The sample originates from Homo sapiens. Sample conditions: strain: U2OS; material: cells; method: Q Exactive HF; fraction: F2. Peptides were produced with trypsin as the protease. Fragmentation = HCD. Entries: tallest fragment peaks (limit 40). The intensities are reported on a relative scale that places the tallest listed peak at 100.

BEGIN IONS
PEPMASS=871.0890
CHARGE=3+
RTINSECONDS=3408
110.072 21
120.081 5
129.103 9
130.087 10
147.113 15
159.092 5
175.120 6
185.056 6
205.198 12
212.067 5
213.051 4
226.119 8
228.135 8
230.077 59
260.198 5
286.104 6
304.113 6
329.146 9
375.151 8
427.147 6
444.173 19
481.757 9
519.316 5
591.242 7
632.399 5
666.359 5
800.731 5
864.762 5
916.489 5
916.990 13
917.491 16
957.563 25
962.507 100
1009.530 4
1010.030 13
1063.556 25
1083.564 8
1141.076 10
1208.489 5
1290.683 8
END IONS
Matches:
- SSEASQC(cam)SGGSGLLNLTPAQQYSLR | 0.90
Modifications: carbamidomethylation on C7 | Calculated monoisotopic mass: 2610.2344 Da | Share of listed intensity explained: 39% | From protein: Zinc finger protein GLI2 (GLI2, P10070) | Residues: 866-890 | Precursor neutral mass: 2610.245 Da
Interpreted peaks: 175.120 is y1; 286.104 is b3-H2O; 304.113 is b3; 375.151 is b4; 444.173 is b5-H2O; 481.757 is y8^2+; 666.359 is y5; 962.507 is y8; 1063.556 is y9; 1208.489 is b13; 1290.683 is y11